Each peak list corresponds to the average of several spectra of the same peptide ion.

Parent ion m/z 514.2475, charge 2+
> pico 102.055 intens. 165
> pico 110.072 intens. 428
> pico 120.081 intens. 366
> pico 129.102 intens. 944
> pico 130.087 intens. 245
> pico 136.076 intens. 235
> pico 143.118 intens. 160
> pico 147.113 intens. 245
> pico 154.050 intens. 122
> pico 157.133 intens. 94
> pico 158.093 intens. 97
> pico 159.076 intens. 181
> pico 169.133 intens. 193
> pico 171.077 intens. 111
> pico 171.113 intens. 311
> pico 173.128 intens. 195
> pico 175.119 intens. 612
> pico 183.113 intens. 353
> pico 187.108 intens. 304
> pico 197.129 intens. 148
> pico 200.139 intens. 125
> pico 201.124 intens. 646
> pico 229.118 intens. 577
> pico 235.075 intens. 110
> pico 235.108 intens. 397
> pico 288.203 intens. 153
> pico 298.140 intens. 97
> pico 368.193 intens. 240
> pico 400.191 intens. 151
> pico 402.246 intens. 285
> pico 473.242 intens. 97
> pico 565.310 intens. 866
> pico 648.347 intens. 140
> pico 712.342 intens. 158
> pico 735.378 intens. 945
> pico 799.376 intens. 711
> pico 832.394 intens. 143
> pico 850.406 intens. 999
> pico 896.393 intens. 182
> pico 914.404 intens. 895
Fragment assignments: 175.119 y1 +R, 288.203 y2 +L, 402.246 y3 +N, 565.310 y4 +Y, 712.342 y5 +M[+15.9949], 799.376 y6 +S, 400.191 y6^2, 914.404 y7 +D, 229.118 b2 +ID, 158.093 y1-NH3, 648.347 y5-CH4SO, 735.378 y6-CH4SO, 368.193 y6-CH4SO^2, 850.406 y7-CH4SO, 896.393 y7-H2O, 298.140 b3-H2O, 201.124 a2, 235.075 SM[+15.9949] internal, 136.076 imm(Y)
Best candidate: IDSM[+15.9949]YNLR
Confidence in the match: confident
Mods: oxidation on M4
Formula: C43H70N12O15S
Theoretical neutral mass: 1026.4804 Da
Matched intensity: 60%
Bond coverage: 7 of 7
Organism: Escherichia coli

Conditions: Source organism: Escherichia coli. The fragments were produced by HCD.